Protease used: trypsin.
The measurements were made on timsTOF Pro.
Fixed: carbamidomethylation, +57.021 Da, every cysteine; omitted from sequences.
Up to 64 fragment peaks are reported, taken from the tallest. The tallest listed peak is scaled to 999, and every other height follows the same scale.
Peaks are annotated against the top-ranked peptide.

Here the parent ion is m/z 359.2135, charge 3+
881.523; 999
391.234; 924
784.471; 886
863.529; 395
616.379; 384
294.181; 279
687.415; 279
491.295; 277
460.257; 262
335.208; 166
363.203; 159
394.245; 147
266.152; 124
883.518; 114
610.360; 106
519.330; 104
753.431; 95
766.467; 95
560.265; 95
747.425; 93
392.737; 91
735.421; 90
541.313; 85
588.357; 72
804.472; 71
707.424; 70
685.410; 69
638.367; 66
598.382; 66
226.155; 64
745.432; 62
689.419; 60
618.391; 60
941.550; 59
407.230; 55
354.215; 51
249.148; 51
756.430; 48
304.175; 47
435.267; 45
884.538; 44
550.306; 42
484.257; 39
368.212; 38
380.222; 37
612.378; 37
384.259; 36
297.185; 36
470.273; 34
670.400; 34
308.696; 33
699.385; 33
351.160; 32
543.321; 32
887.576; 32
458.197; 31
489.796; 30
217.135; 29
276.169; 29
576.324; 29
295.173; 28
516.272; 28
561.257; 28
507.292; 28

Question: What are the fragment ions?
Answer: {"226.16": "int PK", "266.15": "int PPA", "276.17": "y2-18", "294.18": "y2", "308.70": "y5^2", "363.20": "int PPPA", "391.23": "y3", "392.74": "y7^2", "394.25": "int PAPK", "460.26": "b5", "470.27": "int PKPF", "489.80": "y9^2", "491.30": "int PPAPK", "519.33": "y4", "616.38": "y5", "638.37": "int PAPKPF", "670.40": "y6-17", "685.41": "b7", "687.42": "y6", "784.47": "y7", "881.52": "y8"}

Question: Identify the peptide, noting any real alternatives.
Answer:
1) PPPPAPKPFK, very strong, 99%

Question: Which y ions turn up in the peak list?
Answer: y2, y3, y4, y5, y6, y7, y8 and y9.

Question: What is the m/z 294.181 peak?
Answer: The ion y2 gives the peak at m/z 294.181; it corresponds to the last 2 residues (FK), charge 1+.